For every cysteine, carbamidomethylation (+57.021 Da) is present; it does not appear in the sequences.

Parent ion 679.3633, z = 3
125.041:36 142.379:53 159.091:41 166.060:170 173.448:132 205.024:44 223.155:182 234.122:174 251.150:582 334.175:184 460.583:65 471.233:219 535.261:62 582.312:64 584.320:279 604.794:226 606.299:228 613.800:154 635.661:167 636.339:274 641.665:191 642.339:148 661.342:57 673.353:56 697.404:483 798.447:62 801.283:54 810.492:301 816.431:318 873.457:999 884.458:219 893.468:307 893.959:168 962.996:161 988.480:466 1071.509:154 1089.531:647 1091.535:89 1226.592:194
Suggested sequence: unknown
Observed mass: 2035.068 Da

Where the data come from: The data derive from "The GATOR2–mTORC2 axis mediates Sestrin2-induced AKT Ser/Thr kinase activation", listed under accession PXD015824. Sample organism: Homo sapiens. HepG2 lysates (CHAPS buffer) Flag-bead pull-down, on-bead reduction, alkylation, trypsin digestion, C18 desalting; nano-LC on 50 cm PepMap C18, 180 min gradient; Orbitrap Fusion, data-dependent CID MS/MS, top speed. Recorded for this sample: strain: HepG2; material: cell lysate; extract: anti-Flag pull-down; time: 24 h after adenovirus. Enzyme used for proteolysis: trypsin. Spectra were recorded on Orbitrap Fusion using HCD fragmentation.